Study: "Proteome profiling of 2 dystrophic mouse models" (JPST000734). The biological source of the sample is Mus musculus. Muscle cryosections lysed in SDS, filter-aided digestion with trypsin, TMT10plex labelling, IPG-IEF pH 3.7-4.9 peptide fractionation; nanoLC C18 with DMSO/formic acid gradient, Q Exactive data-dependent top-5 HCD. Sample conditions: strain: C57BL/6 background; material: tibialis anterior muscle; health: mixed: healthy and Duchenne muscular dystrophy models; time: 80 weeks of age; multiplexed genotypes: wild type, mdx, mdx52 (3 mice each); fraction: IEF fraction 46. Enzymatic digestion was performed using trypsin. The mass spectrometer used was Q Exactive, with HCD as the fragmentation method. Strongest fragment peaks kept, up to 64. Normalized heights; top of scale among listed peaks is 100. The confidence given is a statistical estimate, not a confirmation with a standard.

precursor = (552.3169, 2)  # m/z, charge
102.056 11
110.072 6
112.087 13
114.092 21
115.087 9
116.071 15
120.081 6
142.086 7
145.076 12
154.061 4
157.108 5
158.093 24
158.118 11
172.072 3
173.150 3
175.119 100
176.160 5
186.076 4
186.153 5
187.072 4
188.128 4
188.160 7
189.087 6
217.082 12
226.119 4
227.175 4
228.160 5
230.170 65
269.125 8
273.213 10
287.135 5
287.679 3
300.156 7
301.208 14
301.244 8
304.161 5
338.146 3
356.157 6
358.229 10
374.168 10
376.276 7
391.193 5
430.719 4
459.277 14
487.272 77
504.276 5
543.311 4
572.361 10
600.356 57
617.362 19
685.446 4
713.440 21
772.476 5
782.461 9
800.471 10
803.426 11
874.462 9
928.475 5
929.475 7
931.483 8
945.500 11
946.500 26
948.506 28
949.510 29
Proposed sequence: (tmt)-AGEILSER, confident, 99%
Chemical formula: C44[13C]4H83N12[15N]O16
Error: +0.7 ppm
Share of listed intensity explained: 65%
Backbone bonds with an ion: 7 of 7
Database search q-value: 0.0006
Organism: Mus musculus
Order taken from the database: none
Matched peaks:
102.056 → immonium E
112.087 → immonium R-NH3
157.108 → y1-H2O
158.093 → y1-NH3
175.119 → y1
187.072 → int. GE
189.087 → int. SE-CO
217.082 → int. SE
227.175 → int. IL
230.170 → cleaved tag
273.213 → a1
287.135 → y2-NH3
300.156 → int. GEI
301.208 → b1
304.161 → y2
358.229 → b2
374.168 → y3-NH3
391.193 → y3
459.277 → a3
487.272 → b3
504.276 → y4
543.311 → precursor-H2O^2
572.361 → a4
600.356 → b4
617.362 → y5
685.446 → a5
713.440 → b5
772.476 → a6
782.461 → b6-H2O
800.471 → b6
803.426 → y7